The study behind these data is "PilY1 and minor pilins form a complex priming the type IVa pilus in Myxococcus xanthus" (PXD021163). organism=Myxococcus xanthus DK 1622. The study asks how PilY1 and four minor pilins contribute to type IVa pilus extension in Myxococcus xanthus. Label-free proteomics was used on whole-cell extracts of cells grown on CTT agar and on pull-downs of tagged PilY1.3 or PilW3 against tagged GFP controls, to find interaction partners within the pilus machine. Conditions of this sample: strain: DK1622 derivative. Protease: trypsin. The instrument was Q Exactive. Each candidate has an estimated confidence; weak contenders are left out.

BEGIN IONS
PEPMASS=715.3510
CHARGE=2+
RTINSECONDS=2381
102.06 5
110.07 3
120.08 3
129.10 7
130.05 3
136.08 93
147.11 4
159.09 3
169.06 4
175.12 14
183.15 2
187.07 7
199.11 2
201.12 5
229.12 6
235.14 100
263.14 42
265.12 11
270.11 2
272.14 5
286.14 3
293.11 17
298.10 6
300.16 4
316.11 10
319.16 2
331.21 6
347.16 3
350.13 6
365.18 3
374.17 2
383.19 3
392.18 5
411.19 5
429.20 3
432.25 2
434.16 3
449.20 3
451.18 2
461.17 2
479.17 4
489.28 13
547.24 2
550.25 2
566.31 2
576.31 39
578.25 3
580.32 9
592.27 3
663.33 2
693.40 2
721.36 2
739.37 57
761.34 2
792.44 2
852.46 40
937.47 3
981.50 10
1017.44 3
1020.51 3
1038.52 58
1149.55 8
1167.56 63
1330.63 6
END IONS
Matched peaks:
175.12 y1
331.21 y3
432.25 y4
489.28 y5
576.31 y6
739.37 y7
852.46 y8
981.50 y9
1038.52 y10
1167.56 y11
1330.63 y12
263.14 b2
392.18 b3
449.20 b4
578.25 b5
721.36 y7-18
1020.51 y10-18
1149.55 y11-18
374.17 b3-18
235.14 a2
550.25 a5
169.06 int EG-18
187.07 int EG
265.12 int YE-28
293.11 int YE
298.10 int EGE-18
300.16 int GEL
316.11 int EGE
350.13 int YEG
429.20 int EGEL
102.06 Imm-E
136.08 Imm-Y
Call: VYEGELYSGTGVR [high]
Calculated monoisotopic mass: 1428.6885 Da | Error: -0.7 ppm | Explained intensity: 86% | From protein: Outer membrane protein assembly factor BamA (MXAN_4728, Q1D383) | Location: 350-362 | Observed mass: 1428.687 Da | Order taken from the database: G11-V12